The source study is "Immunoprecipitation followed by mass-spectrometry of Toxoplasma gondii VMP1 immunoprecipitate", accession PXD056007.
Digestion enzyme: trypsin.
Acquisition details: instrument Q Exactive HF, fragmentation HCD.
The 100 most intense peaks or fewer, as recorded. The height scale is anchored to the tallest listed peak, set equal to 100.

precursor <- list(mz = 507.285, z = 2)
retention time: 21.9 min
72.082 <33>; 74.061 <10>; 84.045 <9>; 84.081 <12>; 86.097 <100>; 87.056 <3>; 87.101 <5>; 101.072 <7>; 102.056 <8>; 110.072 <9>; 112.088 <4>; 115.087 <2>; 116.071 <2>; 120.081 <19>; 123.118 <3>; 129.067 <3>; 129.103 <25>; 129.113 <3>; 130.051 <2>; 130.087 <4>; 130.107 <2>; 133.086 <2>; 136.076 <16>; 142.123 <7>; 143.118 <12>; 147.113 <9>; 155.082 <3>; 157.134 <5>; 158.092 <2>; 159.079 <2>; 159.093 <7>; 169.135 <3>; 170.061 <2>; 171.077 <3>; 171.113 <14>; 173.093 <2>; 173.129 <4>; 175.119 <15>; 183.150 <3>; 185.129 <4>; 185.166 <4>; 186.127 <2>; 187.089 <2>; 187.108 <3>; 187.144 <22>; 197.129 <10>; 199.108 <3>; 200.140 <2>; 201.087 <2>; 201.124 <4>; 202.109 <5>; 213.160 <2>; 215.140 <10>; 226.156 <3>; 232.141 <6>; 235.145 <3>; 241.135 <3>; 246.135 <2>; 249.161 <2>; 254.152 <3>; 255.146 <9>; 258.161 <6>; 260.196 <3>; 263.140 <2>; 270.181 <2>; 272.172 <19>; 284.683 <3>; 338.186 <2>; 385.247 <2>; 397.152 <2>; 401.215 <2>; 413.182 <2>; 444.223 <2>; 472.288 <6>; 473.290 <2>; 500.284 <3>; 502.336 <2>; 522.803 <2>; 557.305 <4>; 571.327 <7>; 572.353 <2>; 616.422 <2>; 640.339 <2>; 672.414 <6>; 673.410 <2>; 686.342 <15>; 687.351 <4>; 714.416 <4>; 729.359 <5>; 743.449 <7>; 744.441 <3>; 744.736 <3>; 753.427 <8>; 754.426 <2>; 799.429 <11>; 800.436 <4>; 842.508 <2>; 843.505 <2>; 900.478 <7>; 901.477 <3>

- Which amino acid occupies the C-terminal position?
  The residue is arginine (R).

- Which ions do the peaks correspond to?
  175.119 y1; 272.172 y2; 401.215 y3; 500.284 y4; 571.327 y5; 686.342 y6; 799.429 y7; 900.478 y8; 215.140 b2; 158.092 y1-NH3; 255.146 y2-NH3; 197.129 b2-H2O; 187.144 a2; 143.118 internal AV-CO; 171.113 internal AV; 72.082 imm(V); 74.061 imm(T); 84.045 imm(E-H2O); 86.097 imm(L/I); 102.056 imm(E); 112.088 imm(R-NH3); 129.113 imm(R); 87.101 imm(L/I) isotope; 687.351 y6 isotope; 800.436 y7 isotope; 901.477 y8 isotope

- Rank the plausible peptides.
  * ITLS[+27.9949]AVEPR [strong, 90%]

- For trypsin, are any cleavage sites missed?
  Missed sites: 0.

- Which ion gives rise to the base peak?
  The peak at m/z 86.097 is the ion imm(L/I), which here means the immonium ion of leucine or isoleucine.

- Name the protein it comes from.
  Rhoptry kinase family protein ROP39 (BN1205_072800, V4Z9F7), residues 185 to 193.

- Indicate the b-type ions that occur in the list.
  b2.